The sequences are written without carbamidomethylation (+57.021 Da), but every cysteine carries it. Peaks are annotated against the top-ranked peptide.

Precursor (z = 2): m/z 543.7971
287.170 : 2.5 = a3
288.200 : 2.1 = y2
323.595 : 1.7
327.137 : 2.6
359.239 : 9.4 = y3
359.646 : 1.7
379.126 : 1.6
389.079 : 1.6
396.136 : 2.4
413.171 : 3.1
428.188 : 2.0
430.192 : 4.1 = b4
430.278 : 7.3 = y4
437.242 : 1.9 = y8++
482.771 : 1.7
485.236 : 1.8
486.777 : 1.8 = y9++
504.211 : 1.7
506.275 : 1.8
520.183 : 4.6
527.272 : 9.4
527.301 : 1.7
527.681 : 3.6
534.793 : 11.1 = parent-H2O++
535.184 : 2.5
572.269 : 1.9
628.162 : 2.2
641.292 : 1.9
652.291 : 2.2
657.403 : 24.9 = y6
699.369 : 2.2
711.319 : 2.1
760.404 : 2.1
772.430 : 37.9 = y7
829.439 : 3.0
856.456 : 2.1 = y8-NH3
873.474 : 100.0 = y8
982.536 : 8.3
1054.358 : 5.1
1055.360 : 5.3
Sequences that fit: {"NVTDINAALR": "99%"}
PTMs: none | Elemental formula: C45H79N15O16 | Theoretical neutral mass: 1085.5829 Da | Matched intensity: 71% | Bonds covered: 7 of 9 | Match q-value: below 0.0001 | Source protein: Ubiquinone/menaquinone biosynthesis C-methyltransferase UbiE (ubiE, B8GVY5) | Residues: 146-155 | Taxon: Caulobacter vibrioides | Observed mass: 1085.580 Da | Stretches of unproven order: I5-N6, L9-R10

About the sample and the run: Source organism: Caulobacter vibrioides NA1000. Conditions of this sample: strain: NA1000; material: whole cells. Proteins were proteolysed with trypsin. Instrument for these spectra: timsTOF Pro.